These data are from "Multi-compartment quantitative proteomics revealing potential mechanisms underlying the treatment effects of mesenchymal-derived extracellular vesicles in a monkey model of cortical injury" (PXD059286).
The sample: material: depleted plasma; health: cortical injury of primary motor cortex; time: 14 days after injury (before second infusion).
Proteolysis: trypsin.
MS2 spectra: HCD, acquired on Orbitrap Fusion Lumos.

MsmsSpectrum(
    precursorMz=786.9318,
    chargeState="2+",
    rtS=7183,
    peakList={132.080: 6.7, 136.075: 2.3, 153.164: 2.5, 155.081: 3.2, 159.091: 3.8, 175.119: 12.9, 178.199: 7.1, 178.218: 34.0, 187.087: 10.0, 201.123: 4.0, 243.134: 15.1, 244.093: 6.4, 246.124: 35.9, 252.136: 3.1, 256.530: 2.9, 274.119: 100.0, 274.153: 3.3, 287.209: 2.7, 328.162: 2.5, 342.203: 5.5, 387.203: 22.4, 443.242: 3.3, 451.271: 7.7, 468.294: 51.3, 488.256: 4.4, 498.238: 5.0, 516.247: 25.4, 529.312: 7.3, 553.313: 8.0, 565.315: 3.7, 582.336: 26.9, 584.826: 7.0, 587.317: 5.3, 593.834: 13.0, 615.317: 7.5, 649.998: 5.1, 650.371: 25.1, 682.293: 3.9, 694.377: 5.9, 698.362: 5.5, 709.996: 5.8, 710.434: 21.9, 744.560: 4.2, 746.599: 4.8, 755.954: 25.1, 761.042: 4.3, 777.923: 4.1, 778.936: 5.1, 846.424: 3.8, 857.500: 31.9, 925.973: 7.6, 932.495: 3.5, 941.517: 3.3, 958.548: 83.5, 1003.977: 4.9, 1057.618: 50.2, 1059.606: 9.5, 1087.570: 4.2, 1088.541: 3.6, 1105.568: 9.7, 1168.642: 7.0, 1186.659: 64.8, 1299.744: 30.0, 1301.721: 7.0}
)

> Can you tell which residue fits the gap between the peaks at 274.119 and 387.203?
The match is leucine or isoleucine (L/I): gap 113.084, residue mass 113.084.

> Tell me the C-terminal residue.
Arginine, written R.

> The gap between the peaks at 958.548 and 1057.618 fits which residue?
The residue mass of valine (V) is 99.068, which matches the gap of 99.070.

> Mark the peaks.
159.091: imm W
175.119: y1
201.123: int(VT)
243.134: int(IE)
246.124: a2
274.119: b2
342.203: int(IEV)
387.203: b3
451.271: y4-NH3
468.294: y4
498.238: b4-H2O
516.247: b4
529.312: y9++
565.315: y5-NH3
582.336: y5
584.826: y10-H2O++
587.317: a5
593.834: y10++
615.317: b5
650.371: y11++
710.434: y6
777.923: precursor-H2O++
857.500: y7
941.517: y8-NH3
958.548: y8
1057.618: y9
1088.541: b9-NH3
1105.568: b9
1168.642: y10-H2O
1186.659: y10
1299.744: y11

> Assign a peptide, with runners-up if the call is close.
SWIEVTFKNPPVR [0.99]

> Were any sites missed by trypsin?
1, after K8.